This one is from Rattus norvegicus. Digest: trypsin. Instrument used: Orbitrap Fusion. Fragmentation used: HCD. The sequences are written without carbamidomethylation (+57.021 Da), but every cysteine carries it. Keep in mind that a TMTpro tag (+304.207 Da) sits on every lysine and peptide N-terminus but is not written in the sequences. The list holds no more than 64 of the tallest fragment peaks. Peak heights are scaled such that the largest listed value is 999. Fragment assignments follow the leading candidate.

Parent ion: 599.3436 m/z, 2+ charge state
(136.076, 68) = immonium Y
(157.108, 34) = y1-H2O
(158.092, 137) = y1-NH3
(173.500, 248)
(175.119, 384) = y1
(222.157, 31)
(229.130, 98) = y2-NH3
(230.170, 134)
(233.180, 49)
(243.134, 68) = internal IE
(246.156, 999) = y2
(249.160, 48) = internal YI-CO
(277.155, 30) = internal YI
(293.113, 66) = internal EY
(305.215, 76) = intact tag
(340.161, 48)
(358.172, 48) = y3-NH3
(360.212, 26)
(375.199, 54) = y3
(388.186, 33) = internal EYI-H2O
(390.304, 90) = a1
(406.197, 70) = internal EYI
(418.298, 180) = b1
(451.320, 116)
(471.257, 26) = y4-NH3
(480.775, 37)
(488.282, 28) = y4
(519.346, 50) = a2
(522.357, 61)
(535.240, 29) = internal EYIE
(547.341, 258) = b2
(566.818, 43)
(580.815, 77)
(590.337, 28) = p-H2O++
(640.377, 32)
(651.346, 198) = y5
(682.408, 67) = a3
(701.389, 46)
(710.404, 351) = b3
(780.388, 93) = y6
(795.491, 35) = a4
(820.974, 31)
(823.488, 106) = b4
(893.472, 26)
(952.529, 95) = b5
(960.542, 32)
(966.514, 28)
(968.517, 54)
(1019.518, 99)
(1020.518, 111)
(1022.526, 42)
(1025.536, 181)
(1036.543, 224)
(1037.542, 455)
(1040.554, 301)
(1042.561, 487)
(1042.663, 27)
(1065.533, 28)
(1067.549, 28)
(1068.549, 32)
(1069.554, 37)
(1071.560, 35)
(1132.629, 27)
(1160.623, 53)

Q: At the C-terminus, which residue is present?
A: Arginine (R).

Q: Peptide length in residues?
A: It has 7 residues.

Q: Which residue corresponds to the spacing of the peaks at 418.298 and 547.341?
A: The gap amounts to 129.043; the matching residue is glutamate (E) at residue mass 129.043.

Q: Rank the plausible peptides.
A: IEYIEAR
Confidence in the match: 99%
Also possible: none close

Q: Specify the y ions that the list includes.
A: y1, y2, y3, y4, y5 and y6.